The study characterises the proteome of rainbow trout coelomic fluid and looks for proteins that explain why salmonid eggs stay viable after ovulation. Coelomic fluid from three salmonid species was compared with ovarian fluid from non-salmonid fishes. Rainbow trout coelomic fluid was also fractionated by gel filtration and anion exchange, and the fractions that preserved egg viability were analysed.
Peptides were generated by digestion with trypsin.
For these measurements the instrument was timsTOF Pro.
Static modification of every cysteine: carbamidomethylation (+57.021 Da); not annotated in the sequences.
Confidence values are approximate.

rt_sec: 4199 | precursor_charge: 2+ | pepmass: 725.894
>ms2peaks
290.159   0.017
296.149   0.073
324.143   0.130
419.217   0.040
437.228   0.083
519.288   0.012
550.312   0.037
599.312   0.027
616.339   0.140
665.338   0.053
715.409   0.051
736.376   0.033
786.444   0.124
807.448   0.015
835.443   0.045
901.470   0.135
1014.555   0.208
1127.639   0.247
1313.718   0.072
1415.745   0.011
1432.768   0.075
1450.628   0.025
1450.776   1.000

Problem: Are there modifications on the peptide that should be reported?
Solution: No modification to report.

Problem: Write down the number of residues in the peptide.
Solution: Length: 13 residues.

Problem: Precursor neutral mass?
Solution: First m/z − 1.00728, then × 2: 1449.773 Da.

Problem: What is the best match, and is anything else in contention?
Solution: {"HWILDAVPSIGSR": "near certain"}

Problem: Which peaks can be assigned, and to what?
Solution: a(2) 296.15, b(2) 324.14, b(3)-H2O 419.22, b(3) 437.23, y(5) 519.29, b(4) 550.31, y(6)-NH3 599.31, y(6) 616.34, b(5) 665.34, y(7) 715.41, b(6) 736.38, y(8) 786.44, a(7) 807.45, b(7) 835.44, y(9) 901.47, y(10) 1014.56, y(11) 1127.64, y(12) 1313.72, p 1450.78

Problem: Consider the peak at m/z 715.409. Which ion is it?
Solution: You are looking at y(7) at m/z 715.409, which corresponds to the last 7 residues (VPSIGSR), charge 1+.

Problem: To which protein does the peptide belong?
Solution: Vitellogenin (LOC100136426, A0A1S3P927, Salmo salar), residues 363 to 375; the same sequence is also encoded elsewhere (other genes: 1).

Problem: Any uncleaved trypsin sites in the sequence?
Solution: It has none.

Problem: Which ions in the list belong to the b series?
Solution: b2, b3, b4, b5, b6 and b7.